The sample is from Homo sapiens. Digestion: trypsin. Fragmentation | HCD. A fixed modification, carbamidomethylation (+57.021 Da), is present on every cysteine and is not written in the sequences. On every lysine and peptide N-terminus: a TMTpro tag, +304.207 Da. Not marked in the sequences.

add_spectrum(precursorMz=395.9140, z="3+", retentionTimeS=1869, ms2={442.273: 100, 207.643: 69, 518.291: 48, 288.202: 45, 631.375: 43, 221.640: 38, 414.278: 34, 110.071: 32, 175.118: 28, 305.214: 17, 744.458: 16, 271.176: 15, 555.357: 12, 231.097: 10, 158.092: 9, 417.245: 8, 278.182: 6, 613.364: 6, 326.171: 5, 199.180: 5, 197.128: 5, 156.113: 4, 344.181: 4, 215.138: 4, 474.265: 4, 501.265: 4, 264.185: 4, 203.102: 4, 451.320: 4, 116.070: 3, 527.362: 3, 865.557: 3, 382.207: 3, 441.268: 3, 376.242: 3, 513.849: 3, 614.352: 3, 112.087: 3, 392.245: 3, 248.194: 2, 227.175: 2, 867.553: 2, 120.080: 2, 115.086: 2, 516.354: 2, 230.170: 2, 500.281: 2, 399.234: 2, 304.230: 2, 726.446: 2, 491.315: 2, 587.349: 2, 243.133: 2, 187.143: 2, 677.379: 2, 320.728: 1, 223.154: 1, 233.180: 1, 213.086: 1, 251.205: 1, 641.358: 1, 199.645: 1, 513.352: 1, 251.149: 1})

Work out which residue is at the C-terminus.
R = arginine.

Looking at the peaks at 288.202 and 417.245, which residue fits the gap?
Peak-to-peak difference 129.043; matches glutamate (E), residue mass 129.043.

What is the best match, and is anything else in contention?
{"HLLTEIR": "99%"}

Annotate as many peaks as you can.
110.071 -> Imm-H; 112.087 -> Imm-R-NH3; 158.092 -> y1-NH3; 175.118 -> y1; 187.143 -> int. LT-CO; 197.128 -> int. LT-H2O; 199.180 -> int. LL-CO; 203.102 -> int. TE-CO; 213.086 -> int. TE-H2O; 215.138 -> int. LT; 221.640 -> b1^2; 227.175 -> int. LL; 231.097 -> int. TE; 243.133 -> int. EI; 271.176 -> y2-NH3; 278.182 -> b2^2; 288.202 -> y2; 305.214 -> tag ion; 326.171 -> int. LTE-H2O; 344.181 -> int. LTE; 376.242 -> b4-H2O^2; 399.234 -> y3-H2O; 414.278 -> a1; 417.245 -> y3; 442.273 -> b1; 500.281 -> y4-H2O; 501.265 -> y4-NH3; 518.291 -> y4; 527.362 -> a2; 555.357 -> b2; 613.364 -> y5-H2O; 614.352 -> y5-NH3; 631.375 -> y5; 726.446 -> y6-H2O; 744.458 -> y6

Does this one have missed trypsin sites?
No missed cleavages.